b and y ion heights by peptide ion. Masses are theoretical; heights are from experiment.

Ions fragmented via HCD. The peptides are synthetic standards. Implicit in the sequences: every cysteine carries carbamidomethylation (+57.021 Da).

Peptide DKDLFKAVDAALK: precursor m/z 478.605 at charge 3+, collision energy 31
mz 147.113 intens 72 <y1>
mz 244.129 intens 15 <b2>
mz 260.197 intens 29 <y2>
mz 308.687 intens 4 <y6^2>
mz 331.234 intens 11 <y3>
mz 344.205 intens 5 <y7^2>
mz 359.156 intens 29 <b3>
mz 402.271 intens 38 <y4>
mz 408.253 intens 27 <y8^2>
mz 409.724 intens 17 <b7^2>
mz 459.258 intens 9 <b8^2>
mz 472.240 intens 20 <b4>
mz 481.787 intens 21 <y9^2>
mz 516.772 intens 8 <b9^2>
mz 517.298 intens 66 <y5>
mz 538.329 intens 19 <y10^2>
mz 552.290 intens 12 <b10^2>
mz 587.809 intens 11 <b11^2>
mz 595.843 intens 90 <y11^2>
mz 616.366 intens 58 <y6>
mz 619.309 intens 27 <b5>
mz 659.890 intens 4 <y12^2>
mz 687.404 intens 100 <y7>
mz 747.404 intens 11 <b6>
mz 815.499 intens 17 <y8>
mz 818.441 intens 6 <b7>
mz 917.509 intens 2 <b8>
mz 962.567 intens 5 <y9>
mz 1103.573 intens 3 <b10>
mz 1174.610 intens 6 <b11>

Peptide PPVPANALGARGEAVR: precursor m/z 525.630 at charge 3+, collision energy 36
mz 175.119 intens 9 <y1>
mz 195.113 intens 5 <b2>
mz 294.181 intens 6 <b3>
mz 345.224 intens 4 <y3>
mz 408.228 intens 1 <y8^2>
mz 464.770 intens 1 <y9^2>
mz 500.288 intens 2 <y10^2>
mz 531.289 intens 2 <y5>
mz 557.310 intens 6 <y11^2>
mz 592.828 intens 9 <y12^2>
mz 641.355 intens 100 <y13^2>
mz 647.351 intens 1 <b7>
mz 651.352 intens 1 <b14^2>
mz 690.889 intens 12 <y14^2>
mz 739.415 intens 34 <y15^2>

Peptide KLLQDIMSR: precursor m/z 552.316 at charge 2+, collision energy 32
mz 175.119 intens 7 <y1>
mz 242.186 intens 12 <b2>
mz 262.151 intens 4 <y2>
mz 355.270 intens 8 <b3>
mz 393.191 intens 7 <y3>
mz 431.726 intens 2 <y7^2>
mz 506.276 intens 26 <y4>
mz 598.356 intens 5 <b5>
mz 621.302 intens 27 <y5>
mz 711.440 intens 2 <b6>
mz 749.361 intens 44 <y6>
mz 842.480 intens 1 <b7>
mz 862.445 intens 100 <y7>
mz 975.529 intens 51 <y8>

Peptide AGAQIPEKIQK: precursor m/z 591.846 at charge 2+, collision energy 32
mz 129.066 intens 8 <b2>
mz 147.113 intens 6 <y1>
mz 200.103 intens 39 <b3>
mz 275.171 intens 6 <y2>
mz 328.162 intens 54 <b4>
mz 371.727 intens 5 <y6^2>
mz 388.255 intens 8 <y3>
mz 428.269 intens 1 <y7^2>
mz 441.246 intens 12 <b5>
mz 492.298 intens 2 <y8^2>
mz 516.350 intens 9 <y4>
mz 527.816 intens 3 <y9^2>
mz 556.327 intens 4 <y10^2>
mz 645.393 intens 3 <y5>
mz 742.446 intens 100 <y6>
mz 855.530 intens 15 <y7>
mz 908.520 intens 3 <b9>
mz 983.588 intens 1 <y8>
mz 1036.579 intens 2 <b10>

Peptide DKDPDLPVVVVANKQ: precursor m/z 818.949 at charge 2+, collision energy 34
mz 147.076 intens 14 <y1>
mz 244.129 intens 38 <b2>
mz 275.171 intens 27 <y2>
mz 359.156 intens 100 <b3>
mz 389.214 intens 18 <y3>
mz 391.190 intens 4 <b7^2>
mz 440.724 intens 2 <b8^2>
mz 456.209 intens 5 <b4>
mz 460.251 intens 26 <y4>
mz 490.258 intens 10 <b9^2>
mz 539.793 intens 3 <b10^2>
mz 559.320 intens 25 <y5>
mz 571.236 intens 11 <b5>
mz 639.874 intens 3 <y12^2>
mz 658.388 intens 29 <y6>
mz 684.320 intens 36 <b6>
mz 697.388 intens 5 <y13^2>
mz 757.457 intens 11 <y7>
mz 880.441 intens 12 <b8>
mz 953.578 intens 52 <y9>
mz 979.509 intens 15 <b9>
mz 1066.662 intens 8 <y10>
mz 1078.578 intens 10 <b10>
mz 1177.646 intens 5 <b11>
mz 1181.689 intens 3 <y11>
mz 1278.742 intens 25 <y12>
mz 1393.769 intens 7 <y13>